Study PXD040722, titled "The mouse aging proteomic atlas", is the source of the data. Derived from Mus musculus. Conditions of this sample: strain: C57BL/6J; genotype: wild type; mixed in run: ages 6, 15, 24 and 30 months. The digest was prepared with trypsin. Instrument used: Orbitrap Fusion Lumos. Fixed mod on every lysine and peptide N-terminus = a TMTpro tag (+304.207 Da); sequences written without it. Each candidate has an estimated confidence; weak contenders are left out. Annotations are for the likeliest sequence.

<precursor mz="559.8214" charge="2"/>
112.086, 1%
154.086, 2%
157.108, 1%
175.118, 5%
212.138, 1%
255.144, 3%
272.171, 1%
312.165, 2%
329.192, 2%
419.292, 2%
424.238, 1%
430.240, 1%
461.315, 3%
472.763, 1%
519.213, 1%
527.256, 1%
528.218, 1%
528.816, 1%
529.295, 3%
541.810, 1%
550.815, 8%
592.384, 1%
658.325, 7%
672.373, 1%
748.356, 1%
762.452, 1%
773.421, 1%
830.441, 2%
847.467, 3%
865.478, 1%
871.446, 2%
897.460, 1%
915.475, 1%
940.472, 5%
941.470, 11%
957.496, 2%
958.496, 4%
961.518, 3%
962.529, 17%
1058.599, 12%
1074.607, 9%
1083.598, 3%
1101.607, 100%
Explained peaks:
ion	m/z
y1 +R	175.118
y2 +P	272.171
y3 +G	329.192
y4 +T	430.240
y7 +GGN	658.325
b1 +R	461.315
b6	847.467
b6(2+)	424.238
b7(2+) +P	472.763
y1-18	157.108
y2-17	255.144
y3-17	312.165
y5-17	527.256
b4-17	672.373
b5-17	773.421
b6-17	830.441
prec-18(2+)	550.815
immonium R-17	112.086
Candidates:
  RGGNTGPR (0.99)
Elemental formula: C39[13C]7H80N16[15N]2O14
Monoisotopic mass: 1117.6277 Da
Error: +0.5 ppm
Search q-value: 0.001
From protein: Zinc transporter SLC39A7 (Slc39a7, Q31125)
Residues: 297-304
Residues whose order the peaks leave open: G2-N4